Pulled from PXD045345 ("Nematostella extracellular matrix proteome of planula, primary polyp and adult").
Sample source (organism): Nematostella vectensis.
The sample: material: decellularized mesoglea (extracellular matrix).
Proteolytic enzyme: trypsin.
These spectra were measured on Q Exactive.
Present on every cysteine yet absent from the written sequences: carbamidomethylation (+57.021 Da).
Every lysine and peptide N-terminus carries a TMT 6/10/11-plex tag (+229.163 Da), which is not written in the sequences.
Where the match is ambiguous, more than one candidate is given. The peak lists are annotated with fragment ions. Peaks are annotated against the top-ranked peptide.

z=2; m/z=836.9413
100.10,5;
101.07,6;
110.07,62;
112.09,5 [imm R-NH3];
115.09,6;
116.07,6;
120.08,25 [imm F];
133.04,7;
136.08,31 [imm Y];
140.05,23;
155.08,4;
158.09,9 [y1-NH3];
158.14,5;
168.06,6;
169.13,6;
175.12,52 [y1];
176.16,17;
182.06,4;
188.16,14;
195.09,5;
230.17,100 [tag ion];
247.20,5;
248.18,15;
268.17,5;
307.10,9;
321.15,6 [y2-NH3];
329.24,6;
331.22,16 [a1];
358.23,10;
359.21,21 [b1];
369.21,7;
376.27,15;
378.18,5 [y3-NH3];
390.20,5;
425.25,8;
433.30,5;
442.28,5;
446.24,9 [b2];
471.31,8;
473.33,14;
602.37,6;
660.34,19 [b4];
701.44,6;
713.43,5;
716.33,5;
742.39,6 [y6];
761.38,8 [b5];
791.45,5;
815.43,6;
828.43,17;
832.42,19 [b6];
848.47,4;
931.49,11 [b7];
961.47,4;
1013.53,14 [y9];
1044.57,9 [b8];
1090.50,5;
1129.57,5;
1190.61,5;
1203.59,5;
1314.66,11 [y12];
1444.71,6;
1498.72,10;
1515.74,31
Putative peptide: ESVDTAVLFSGYR
Confidence: very strong
Could also be: none in contention
Chemical formula: C72[13C]4H118N17[15N]O24
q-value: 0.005
Protein's organism: Nematostella vectensis
Stretches of unproven order: V3-D4, F9-Y12